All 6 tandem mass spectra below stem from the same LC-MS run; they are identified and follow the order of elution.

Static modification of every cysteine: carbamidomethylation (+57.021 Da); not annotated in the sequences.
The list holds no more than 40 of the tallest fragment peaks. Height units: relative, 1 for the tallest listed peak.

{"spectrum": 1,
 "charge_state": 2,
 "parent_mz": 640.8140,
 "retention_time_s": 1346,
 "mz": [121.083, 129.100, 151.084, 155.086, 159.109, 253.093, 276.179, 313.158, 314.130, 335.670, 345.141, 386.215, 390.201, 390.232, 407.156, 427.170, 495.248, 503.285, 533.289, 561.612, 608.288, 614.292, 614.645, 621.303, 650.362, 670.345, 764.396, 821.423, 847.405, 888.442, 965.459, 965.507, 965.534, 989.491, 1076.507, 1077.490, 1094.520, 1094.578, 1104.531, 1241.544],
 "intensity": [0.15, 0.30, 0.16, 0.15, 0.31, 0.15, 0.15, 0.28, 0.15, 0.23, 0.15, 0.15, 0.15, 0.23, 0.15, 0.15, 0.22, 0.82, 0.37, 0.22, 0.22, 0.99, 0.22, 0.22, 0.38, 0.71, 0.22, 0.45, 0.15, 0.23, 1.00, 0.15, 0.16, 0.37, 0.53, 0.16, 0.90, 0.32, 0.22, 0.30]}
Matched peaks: {"503.285": "y4", "650.362": "y5", "764.396": "y6", "821.423": "y7", "1094.520": "y10", "1076.507": "y10-H2O", "1077.490": "y10-NH3"}
Putative peptide: SVEGSGNFINTR
Estimated probability: 0.90
Not ruled out: none
Chemical formula: C53H85N17O20
Monoisotopic mass: 1279.6157 Da
Residues whose order the peaks leave open: S1-V2, E3-S5, I9-R12

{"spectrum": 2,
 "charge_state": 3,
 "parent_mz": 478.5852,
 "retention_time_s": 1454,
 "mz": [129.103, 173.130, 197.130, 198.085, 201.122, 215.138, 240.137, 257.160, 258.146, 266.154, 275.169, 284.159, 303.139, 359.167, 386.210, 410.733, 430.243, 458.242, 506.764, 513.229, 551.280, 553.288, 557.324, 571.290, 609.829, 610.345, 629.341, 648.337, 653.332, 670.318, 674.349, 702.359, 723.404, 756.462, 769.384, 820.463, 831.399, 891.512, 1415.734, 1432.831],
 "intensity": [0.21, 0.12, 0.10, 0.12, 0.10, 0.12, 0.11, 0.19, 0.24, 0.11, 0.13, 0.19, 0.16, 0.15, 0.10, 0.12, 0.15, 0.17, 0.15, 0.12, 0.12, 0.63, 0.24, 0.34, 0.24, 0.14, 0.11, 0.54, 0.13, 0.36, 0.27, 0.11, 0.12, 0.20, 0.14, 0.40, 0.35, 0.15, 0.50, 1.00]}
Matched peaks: {"275.169": "y2", "551.280": "y4", "648.337": "y5", "553.288": "y9++", "609.829": "y10++", "653.332": "y11++", "129.103": "y1-H2O", "257.160": "y2-H2O", "258.146": "y2-NH3", "386.210": "y3-H2O", "198.085": "b2-H2O", "513.229": "b5-H2O", "670.318": "b6-NH3", "769.384": "b7-NH3", "506.764": "b9-H2O++", "571.290": "b10-H2O++", "359.167": "internal SDR"}
Putative peptide: QSISDRVPFEQK
Estimated probability: 0.99
Not ruled out: none
Chemical formula: C62H100N18O21
Monoisotopic mass: 1432.7310 Da
From protein: High mobility group protein B2 (LOC109066337, A0A8C2HEQ5)
Position in protein: 160-171
Residues whose order the peaks leave open: S4-V7, F9-E10, Q11-K12

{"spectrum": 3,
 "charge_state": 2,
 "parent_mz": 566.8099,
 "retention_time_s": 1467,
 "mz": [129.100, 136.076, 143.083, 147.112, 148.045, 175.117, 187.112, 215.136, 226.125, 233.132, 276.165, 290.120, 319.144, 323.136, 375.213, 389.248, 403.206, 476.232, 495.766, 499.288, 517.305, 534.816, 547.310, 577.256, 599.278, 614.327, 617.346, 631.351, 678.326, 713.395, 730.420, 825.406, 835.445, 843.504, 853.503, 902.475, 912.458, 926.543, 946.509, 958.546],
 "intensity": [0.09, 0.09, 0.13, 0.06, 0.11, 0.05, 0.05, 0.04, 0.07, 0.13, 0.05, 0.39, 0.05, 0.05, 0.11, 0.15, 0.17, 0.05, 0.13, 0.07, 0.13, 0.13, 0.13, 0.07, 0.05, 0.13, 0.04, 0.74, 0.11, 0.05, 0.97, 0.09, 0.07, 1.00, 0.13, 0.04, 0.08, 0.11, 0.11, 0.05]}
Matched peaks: {"175.117": "y1", "276.165": "y2", "389.248": "y3", "517.305": "y4", "631.351": "y5", "730.420": "y6", "843.504": "y7", "495.766": "y8++", "143.083": "b2", "290.120": "b3", "403.206": "b4", "614.327": "y5-NH3", "713.395": "y6-NH3", "926.543": "y8-CH4SO", "599.278": "b6-NH3"}
Putative peptide: AAM(ox)IVNQLTR
Estimated probability: 0.99
Not ruled out: none
Chemical formula: C47H85N15O15S
Monoisotopic mass: 1131.6070 Da
Residues whose order the peaks leave open: none

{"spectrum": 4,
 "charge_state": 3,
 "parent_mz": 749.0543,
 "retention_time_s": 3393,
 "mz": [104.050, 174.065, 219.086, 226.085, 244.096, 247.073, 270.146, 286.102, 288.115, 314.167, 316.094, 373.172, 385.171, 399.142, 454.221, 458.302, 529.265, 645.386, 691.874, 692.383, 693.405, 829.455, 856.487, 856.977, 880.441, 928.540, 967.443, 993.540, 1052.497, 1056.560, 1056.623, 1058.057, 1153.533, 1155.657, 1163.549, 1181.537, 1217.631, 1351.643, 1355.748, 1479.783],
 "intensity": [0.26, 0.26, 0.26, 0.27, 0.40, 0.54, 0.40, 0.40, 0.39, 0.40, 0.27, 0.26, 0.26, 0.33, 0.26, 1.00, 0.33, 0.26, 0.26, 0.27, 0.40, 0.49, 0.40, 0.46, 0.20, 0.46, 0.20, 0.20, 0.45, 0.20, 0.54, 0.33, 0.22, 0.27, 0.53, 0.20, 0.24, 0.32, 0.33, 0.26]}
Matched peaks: {"458.302": "y4", "829.455": "y7", "928.540": "y8", "1056.623": "y9", "1355.748": "y12", "856.487": "y15++", "247.073": "b2", "316.094": "b3-H2O", "104.050": "immonium M"}
Putative peptide: MDSTVNEIEAVKVHSFPTLK
Estimated probability: 0.90
Not ruled out: none
Chemical formula: C99H161N25O32S
Monoisotopic mass: 2244.1460 Da
Residues whose order the peaks leave open: M1-D2, S3-V5, N6-I8, E9-V11, H14-F16, P17-K20

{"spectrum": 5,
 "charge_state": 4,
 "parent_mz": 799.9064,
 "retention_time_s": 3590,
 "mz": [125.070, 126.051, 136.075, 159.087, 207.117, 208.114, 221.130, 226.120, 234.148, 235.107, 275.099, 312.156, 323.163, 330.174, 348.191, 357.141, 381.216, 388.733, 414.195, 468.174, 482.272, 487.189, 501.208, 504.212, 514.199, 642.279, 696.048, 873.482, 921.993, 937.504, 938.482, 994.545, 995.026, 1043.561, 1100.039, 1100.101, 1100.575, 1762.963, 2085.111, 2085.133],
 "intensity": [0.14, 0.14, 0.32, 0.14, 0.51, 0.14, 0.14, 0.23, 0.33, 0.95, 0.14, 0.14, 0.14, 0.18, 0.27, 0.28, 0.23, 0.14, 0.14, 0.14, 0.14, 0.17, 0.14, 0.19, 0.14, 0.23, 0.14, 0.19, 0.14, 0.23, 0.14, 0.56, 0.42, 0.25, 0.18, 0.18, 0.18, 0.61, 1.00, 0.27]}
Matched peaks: {"234.148": "y2", "381.216": "y3", "482.272": "y4", "642.279": "y5", "1762.963": "y15", "994.545": "y17++", "2085.111": "y18", "1100.101": "y19++", "235.107": "b2", "348.191": "b3", "873.482": "y15-NH3++", "937.504": "y16-NH3++", "207.117": "a2", "226.120": "internal PQ", "136.075": "immonium Y"}
Putative peptide: AYLESGETFNPPQPTVRPLKTEVCTFSK
Estimated probability: 0.90
Not ruled out: none
Chemical formula: C143H222N36O45S
Monoisotopic mass: 3195.5911 Da
Residues whose order the peaks leave open: A1-Y2, E4-F9, P12-Q13, P14-V23, S27-K28

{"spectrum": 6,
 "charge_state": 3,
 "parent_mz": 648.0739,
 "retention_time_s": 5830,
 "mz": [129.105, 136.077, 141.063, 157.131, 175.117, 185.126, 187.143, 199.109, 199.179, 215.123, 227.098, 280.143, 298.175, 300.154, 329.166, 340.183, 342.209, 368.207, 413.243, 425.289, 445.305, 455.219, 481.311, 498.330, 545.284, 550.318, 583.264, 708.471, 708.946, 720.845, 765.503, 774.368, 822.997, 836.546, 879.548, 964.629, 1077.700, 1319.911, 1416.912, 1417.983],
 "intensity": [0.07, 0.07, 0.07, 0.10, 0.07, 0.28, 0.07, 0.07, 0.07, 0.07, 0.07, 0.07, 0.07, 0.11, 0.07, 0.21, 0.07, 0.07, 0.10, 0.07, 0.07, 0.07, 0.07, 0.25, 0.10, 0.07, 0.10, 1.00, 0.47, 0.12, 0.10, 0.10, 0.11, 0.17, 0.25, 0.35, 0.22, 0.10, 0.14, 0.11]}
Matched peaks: {"175.117": "y1", "498.330": "y4", "708.471": "y6", "964.629": "y8", "1077.700": "y9", "1416.912": "y12", "708.946": "y12++", "765.503": "y13++", "822.997": "y14++", "879.548": "y15++", "185.126": "b2", "413.243": "b4", "481.311": "y4-NH3", "157.131": "a2", "300.154": "internal ALD", "340.183": "internal LPE"}
Putative peptide: LALDLPELIQKPIPLLR
Estimated probability: 0.99
Not ruled out: none
Chemical formula: C92H160N22O23
Monoisotopic mass: 1941.2027 Da
Residues whose order the peaks leave open: L1-A2, P6-L8, Q10-K11, P12-I13, P14-L16

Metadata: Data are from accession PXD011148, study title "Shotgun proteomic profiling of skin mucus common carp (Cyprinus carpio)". Species sampled: Cyprinus carpio. Sample details: material: skin mucus; treatment: non-exposed control; group: non-exposed control. The proteins underwent trypsin digestion. Measured on TripleTOF 5600.